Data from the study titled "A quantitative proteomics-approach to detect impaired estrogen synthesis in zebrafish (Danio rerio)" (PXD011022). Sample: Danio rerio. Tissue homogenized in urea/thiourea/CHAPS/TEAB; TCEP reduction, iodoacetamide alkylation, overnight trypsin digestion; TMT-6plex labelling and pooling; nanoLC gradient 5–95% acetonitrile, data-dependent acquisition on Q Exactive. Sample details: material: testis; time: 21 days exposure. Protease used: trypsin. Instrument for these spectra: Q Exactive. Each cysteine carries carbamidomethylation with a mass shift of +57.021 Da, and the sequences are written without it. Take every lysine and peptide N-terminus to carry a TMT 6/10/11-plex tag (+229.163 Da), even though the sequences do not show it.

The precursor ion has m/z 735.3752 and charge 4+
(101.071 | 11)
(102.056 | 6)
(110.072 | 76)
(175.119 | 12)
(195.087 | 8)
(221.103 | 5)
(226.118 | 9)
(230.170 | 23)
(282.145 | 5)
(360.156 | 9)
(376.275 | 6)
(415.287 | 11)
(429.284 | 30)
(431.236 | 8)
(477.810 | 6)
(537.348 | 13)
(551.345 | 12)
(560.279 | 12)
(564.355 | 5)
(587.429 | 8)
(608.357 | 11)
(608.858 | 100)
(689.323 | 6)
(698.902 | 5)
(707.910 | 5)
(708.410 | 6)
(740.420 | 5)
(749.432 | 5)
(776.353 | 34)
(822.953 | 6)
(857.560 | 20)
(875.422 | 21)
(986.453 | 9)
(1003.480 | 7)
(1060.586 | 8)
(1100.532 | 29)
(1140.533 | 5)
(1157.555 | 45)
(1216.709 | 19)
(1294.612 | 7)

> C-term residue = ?
R = arginine.

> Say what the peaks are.
175.119 is y1+, 431.236 is y3+, 560.279 is y4+, 689.323 is y5+, 776.353 is y6+, 875.422 is y7+, 1003.480 is y8+, 1100.532 is y9+, 1157.555 is y10+, 1294.612 is y11+, 587.429 is b1+, 857.560 is b4+, 429.284 is b4++, 477.810 is b5++, 551.345 is b6++, 1216.709 is b7+, 608.858 is b7++, 707.910 is b9++, 822.953 is b11++, 986.453 is y8-NH3+, 1140.533 is y10-NH3+, 698.902 is b9-H2O++, 749.432 is b10-H2O++, 195.087 is int(HG), 226.118 is int(PQ), 360.156 is int(PFD), 101.071 is imm(Q), 102.056 is imm(E), 110.072 is imm(H), 230.170 is intact tag, 708.410 is b9++ isotope

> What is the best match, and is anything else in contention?
KVGNPFDPTTEHGPQVSEEQQR [99%]